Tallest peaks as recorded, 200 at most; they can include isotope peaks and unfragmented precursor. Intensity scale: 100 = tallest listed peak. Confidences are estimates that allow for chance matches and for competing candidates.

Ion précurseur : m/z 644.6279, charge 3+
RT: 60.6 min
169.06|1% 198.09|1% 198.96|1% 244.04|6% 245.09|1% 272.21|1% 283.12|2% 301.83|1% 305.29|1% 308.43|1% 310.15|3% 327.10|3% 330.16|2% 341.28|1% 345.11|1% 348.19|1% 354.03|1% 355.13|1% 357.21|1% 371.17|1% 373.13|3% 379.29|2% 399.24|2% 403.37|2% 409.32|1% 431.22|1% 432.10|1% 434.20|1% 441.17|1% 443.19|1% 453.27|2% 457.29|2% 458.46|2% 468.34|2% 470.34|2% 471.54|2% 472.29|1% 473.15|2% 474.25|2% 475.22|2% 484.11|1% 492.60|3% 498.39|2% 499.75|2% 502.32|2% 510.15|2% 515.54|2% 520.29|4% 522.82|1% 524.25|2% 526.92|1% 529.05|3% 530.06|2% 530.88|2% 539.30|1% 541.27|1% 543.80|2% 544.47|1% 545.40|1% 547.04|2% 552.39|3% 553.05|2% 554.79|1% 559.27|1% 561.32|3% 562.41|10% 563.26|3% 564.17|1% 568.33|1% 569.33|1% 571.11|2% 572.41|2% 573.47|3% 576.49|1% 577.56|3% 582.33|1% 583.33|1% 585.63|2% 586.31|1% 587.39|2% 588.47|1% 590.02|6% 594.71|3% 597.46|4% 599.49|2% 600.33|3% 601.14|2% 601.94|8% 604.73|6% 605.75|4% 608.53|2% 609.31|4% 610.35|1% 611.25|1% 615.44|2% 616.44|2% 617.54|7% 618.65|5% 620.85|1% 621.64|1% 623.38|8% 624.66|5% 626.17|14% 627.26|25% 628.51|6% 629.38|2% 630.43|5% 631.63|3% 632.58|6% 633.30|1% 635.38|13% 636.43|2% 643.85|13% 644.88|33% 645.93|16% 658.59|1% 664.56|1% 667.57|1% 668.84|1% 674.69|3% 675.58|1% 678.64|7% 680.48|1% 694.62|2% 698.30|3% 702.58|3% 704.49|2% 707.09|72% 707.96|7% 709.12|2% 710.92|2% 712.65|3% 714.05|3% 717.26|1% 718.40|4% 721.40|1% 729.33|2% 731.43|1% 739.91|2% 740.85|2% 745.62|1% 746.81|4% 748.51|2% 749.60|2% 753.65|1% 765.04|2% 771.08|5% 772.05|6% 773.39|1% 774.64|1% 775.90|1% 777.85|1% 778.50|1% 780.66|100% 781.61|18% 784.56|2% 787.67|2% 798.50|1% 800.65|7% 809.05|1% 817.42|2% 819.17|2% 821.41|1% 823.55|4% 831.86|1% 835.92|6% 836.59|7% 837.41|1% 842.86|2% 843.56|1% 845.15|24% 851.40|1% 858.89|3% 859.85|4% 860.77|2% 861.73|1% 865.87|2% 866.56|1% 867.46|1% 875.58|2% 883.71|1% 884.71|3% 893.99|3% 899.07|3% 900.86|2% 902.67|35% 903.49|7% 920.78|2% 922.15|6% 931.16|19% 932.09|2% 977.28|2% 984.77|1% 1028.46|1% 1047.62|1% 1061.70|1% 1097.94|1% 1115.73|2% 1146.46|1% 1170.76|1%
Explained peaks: y12^2 = 707.09 | y13^2 +F = 780.66 | y14^2 +E = 845.15 | y15^2 +D = 902.67 | y16^2 +G = 931.16 | b4 = 373.13 | b5 +F = 520.29
Candidates:
1. AGDEFGFM(+15.99)DELSNLKDK | 0.99
Molecular formula: C83H126N20O31S | Precursor error: +0.0 ppm | Cleavages seen: 5 of 16 | Source protein: DUF4132 domain-containing protein (SAMN02745229_02635, A0A1M5ZTS7) | Protein positions: 1432-1448 | Taxon: Butyrivibrio fibrisolvens | Precursor neutral mass: 1930.862 Da

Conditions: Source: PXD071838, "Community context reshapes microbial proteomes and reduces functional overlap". Digestion enzyme: trypsin. Peptide fragmentation: CID. The fragment scans are low resolution (about ±0.5 m/z).